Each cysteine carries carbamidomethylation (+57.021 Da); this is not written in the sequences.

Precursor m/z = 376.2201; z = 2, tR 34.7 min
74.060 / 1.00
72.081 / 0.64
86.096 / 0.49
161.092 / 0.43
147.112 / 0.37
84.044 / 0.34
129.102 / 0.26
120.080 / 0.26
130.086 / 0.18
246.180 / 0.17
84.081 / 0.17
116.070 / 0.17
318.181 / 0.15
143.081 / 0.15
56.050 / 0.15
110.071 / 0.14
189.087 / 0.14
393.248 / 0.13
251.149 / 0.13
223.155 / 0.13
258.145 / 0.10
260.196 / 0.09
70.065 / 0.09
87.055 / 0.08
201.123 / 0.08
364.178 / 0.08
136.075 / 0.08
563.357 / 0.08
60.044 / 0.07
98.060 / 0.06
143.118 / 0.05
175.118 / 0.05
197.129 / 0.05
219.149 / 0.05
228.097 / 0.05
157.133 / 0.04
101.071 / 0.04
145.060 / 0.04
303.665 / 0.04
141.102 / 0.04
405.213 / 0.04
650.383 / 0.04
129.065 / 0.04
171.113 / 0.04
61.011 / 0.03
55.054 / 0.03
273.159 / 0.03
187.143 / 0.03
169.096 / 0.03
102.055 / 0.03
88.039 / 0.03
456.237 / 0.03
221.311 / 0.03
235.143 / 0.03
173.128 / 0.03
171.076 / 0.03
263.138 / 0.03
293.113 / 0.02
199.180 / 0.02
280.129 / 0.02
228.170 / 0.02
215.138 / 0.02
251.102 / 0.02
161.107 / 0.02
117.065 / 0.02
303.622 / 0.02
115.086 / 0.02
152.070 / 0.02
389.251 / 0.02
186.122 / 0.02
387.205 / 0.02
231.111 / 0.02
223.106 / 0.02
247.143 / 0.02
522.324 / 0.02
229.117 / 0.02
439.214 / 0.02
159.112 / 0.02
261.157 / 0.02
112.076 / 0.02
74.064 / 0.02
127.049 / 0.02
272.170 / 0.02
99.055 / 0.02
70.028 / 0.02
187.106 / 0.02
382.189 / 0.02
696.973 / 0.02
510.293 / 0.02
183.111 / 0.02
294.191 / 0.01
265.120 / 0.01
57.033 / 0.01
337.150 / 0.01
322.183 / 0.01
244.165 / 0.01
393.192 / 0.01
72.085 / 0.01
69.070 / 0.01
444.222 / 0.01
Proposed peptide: TSGIFVK
Estimated confidence: possible
Could also be: none
What each peak is: [(60.04, "S immonium"), (72.08, "V immonium"), (74.06, "a1"), (84.08, "K-NH3 immonium"), (86.10, "L/I immonium"), (117.07, "internal-SG-CO"), (120.08, "F immonium"), (127.05, "internal-SG-H2O"), (129.10, "y1-H2O"), (130.09, "y1-NH3"), (143.12, "internal-GI-CO"), (145.06, "internal-SG"), (147.11, "y1"), (161.09, "a2"), (171.08, "b2-H2O"), (171.11, "internal-GI"), (189.09, "b2"), (219.15, "internal-FV-CO"), (228.10, "b3-H2O"), (228.17, "y2-H2O"), (246.18, "y2"), (247.14, "internal-FV"), (258.15, "internal-SGI"), (261.16, "internal-IF"), (318.18, "internal-GIF"), (393.25, "y3"), (405.21, "internal-SGIF"), (563.36, "y5"), (650.38, "y6")]

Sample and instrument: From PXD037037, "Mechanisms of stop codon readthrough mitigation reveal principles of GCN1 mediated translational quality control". Species listed for the study: Caenorhabditis elegans and Homo sapiens. Proteins were cut into peptides with trypsin. The spectra come from Q Exactive HF, and fragmentation was by HCD.